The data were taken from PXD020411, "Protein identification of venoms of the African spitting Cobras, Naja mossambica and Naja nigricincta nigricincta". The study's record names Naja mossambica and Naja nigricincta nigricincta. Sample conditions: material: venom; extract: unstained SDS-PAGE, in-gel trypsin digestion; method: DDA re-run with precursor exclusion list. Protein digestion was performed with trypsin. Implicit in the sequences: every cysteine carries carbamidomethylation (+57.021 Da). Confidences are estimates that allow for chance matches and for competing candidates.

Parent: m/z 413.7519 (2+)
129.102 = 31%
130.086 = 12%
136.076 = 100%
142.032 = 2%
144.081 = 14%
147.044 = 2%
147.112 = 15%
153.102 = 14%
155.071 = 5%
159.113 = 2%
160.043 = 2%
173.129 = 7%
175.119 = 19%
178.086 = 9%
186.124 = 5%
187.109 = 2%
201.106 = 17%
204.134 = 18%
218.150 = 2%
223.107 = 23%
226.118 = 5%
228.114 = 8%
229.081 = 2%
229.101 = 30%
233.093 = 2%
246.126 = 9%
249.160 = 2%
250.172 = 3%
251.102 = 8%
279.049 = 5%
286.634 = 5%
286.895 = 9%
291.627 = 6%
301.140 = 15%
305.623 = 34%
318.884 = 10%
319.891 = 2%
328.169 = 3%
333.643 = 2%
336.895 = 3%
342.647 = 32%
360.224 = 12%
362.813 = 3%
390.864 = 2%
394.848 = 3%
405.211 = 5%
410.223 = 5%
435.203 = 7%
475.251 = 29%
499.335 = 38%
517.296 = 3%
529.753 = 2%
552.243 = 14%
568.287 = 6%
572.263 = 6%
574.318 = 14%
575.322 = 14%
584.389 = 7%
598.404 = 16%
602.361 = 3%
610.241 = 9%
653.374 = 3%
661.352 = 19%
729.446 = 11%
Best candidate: PMVPVKR, probability 0.90
Modified residues: none
Precursor error: -0.3 ppm
Matched intensity: 19%
Protein match: Cytotoxin 1 (P01467)
Measured neutral mass: 825.489 Da
Cleavage: one end was not made by the enzyme
Order not fixed by the main ion series: P4-K6
Fragment matches:
* 175.119 = y1
* 499.335 = y4
* 250.172 = y4^2
* 598.404 = y5
* 729.446 = y6
* 229.101 = b2
* 328.169 = b3
* 201.106 = a2